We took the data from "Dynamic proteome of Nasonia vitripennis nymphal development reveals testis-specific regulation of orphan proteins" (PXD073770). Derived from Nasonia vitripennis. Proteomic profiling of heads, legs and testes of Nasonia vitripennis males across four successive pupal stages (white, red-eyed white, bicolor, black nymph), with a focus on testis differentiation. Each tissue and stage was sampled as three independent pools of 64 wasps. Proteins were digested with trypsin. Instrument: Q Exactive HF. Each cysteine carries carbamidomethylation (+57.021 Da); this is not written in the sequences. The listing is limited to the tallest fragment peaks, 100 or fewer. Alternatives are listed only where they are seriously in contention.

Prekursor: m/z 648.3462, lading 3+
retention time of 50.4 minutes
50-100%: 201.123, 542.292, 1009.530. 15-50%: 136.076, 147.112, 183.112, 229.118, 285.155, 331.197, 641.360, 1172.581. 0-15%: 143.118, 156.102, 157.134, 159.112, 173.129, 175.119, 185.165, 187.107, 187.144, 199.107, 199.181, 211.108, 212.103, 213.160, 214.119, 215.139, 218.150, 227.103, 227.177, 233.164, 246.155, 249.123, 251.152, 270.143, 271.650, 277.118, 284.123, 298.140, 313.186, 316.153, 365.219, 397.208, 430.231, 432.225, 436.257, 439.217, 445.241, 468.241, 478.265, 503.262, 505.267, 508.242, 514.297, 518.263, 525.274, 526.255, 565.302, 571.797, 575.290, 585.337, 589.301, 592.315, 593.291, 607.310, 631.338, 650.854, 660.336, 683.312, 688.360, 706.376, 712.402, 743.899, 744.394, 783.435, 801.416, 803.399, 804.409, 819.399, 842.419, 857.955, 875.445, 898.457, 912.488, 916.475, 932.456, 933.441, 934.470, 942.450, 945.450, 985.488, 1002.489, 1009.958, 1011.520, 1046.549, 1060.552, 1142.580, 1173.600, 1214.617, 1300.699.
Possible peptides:
1) EVIDSVKYPEAAVPNPSK [probable, 90%]
Chemical formula: C87H139N21O29 | Error: +6.2 ppm | Matched intensity: 65% | Bonds covered: 14 of 17 | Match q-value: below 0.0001 | Source protein: Uncharacterized protein (A0A7M7R498) | Residues: 147-164 | Neutral mass: 1942.017 Da | Order not fixed by the main ion series: E1-V2, S5-V6, P16-S17
Ion assignments: 147.112 (y1), 331.197 (y3), 445.241 (y4), 542.292 (y5), 271.650 (y5^2), 641.360 (y6), 712.402 (y7), 783.435 (y8), 912.488 (y9), 1009.530 (y10), 505.267 (y10^2), 1172.581 (y11), 1300.699 (y12), 650.854 (y12^2), 743.899 (y14^2), 801.416 (y15^2), 857.955 (y16^2), 229.118 (b2), 313.186 (y3-H2O), 214.119 (y4-H2O^2), 525.274 (y5-NH3), 211.108 (b2-H2O), 439.217 (b4-H2O), 526.255 (b5-H2O), 916.475 (b8-H2O), 1142.580 (b10-H2O), 571.797 (b10-H2O^2), 607.310 (b11-H2O^2), 201.123 (a2), 159.112 (int. SV-CO), 185.165 (int. VI-CO), 187.107 (int. SV), 199.107 (int. PE-CO), 212.103 (int. PN), 213.160 (int. VI), 227.103 (int. PE), 298.140 (int. PEA), 430.231 (int. DSVK), 468.241 (int. PEAAV), 478.265 (int. SVKY), 518.263 (int. KYPE), 136.076 (Y immonium)